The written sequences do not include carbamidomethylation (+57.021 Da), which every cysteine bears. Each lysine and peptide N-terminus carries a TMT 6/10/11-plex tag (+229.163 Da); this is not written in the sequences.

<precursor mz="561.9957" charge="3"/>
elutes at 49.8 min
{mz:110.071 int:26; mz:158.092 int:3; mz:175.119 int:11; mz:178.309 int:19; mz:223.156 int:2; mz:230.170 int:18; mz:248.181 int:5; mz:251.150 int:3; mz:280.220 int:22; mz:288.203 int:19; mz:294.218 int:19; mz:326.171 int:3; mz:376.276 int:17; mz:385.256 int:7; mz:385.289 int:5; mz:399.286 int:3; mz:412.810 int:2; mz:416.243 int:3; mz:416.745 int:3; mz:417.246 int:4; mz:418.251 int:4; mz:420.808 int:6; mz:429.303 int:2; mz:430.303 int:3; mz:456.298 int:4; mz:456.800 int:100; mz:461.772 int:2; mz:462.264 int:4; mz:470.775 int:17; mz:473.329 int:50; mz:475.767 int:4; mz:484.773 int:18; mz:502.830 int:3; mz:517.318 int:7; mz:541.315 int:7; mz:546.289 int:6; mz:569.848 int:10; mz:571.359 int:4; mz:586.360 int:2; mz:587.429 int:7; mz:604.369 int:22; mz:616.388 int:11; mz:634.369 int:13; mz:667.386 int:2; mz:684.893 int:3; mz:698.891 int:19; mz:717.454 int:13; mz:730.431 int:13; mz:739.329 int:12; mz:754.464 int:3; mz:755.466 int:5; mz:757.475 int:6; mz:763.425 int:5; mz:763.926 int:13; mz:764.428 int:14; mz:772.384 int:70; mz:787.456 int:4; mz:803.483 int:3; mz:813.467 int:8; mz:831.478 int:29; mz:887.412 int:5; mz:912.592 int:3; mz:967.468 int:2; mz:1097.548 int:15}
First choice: KPIDPEEELR
Confidence: 99%
Formula: C69[13C]8H128N16[15N]2O23
Calculated monoisotopic mass: 1682.9609 Da
Mass error: +2.6 ppm
Intensity explained: 44%
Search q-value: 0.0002
Measured neutral mass: 1682.965 Da
Fragment assignments: 158.092 [y1-NH3] | 175.119 [y1] | 230.170 [intact tag] | 288.203 [y2] | 294.218 [b1++] | 326.171 [int PID] | 399.286 [b3++] | 417.246 [y3] | 456.800 [b4++] | 546.289 [y4] | 569.848 [b6++] | 587.429 [b1] | 634.369 [b7++] | 698.891 [b8++] | 772.384 [y6] | 887.412 [y7] | 912.592 [b4] | 1097.548 [y9]
Probably co-isolated: STVVNTHLMPK (3+), giving 376.276 [y1] | 418.251 [b2] | 473.329 [y2] | 517.318 [b3] | 604.369 [y3] | 616.388 [b4] | 717.454 [y4] | 730.431 [b5] | 831.478 [b6]

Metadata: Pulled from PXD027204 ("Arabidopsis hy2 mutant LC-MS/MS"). Origin (species): Arabidopsis thaliana. Experimental condition: strain: Col-4; material: seedlings; genotype: wild type; medium: half-strength Murashige and Skoog, 1% sucrose, agar; fraction: 5. The peptides result from digestion with trypsin. Recorded with HCD fragmentation (instrument: Orbitrap Fusion Lumos).